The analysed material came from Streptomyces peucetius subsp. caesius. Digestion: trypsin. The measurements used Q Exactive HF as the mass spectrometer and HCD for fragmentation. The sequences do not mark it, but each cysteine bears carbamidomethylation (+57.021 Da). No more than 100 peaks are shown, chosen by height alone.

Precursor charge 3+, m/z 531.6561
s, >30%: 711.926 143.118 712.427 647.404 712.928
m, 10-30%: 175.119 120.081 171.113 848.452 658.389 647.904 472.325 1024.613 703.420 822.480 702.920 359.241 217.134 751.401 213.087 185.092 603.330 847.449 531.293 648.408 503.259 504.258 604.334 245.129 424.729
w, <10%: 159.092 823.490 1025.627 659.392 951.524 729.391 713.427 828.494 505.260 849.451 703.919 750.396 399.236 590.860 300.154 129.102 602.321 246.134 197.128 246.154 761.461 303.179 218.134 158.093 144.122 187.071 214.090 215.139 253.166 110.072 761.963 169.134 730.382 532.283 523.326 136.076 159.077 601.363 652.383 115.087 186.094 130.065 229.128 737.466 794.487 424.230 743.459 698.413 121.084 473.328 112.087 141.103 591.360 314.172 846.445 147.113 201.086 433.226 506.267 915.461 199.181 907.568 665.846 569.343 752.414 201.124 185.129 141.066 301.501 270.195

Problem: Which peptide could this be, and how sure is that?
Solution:
#1 AVEIRPVGIGELLAR: firm

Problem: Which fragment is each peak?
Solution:
112.087 Imm-R-NH3
143.118 a2
144.122 a2 M+1
158.093 y1-NH3
159.077 int GE-CO
169.134 int PV-CO
171.113 b2
175.119 y1
185.129 int LA
187.071 int GE
197.128 int PV
229.128 y2-NH3
246.154 y2
300.154 b3
359.241 y3
399.236 int EIR
472.325 y4
473.328 y4 M+1
569.343 b5
590.860 y11++
591.360 y11++ M+1
601.363 y5
647.404 y12++
647.904 y12++ M+1
648.408 y12++ M+2
658.389 y6
659.392 y6 M+1
702.920 y13-H2O++
703.420 y13-NH3++
703.919 y13-NH3++ M+1
711.926 y13++
712.427 y13++ M+1
712.928 y13++ M+2
713.427 y13++ M+3
761.461 y14++
761.963 y14++ M+1
794.487 a8
822.480 b8
823.490 b8 M+1
828.494 y8
1024.613 y10